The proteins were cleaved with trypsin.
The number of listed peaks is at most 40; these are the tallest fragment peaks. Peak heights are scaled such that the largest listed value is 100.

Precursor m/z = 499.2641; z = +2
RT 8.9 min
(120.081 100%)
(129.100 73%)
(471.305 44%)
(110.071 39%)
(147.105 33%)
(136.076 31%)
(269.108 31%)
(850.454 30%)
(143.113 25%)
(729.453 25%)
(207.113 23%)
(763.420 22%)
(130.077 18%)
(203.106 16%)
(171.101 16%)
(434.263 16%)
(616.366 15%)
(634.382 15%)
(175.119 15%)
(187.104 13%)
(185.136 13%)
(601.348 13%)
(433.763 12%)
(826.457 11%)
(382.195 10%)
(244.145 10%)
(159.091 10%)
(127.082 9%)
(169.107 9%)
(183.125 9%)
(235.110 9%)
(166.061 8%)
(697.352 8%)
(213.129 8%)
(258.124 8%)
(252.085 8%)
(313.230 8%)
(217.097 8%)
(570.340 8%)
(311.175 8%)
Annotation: [(434.263, "y4"), (634.382, "y6 +TV"), (763.420, "y7 +E"), (850.454, "y8 +S"), (235.110, "b2 +FS"), (616.366, "y6-H2O"), (217.097, "b2-H2O"), (207.113, "a2"), (120.081, "Imm-F")]
Call: FSETVTVSK (very high)
Intensity explained: 30% | Cleavages seen: 4 of 8 | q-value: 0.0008 | Stretches of unproven order: T4-V5, T6-K9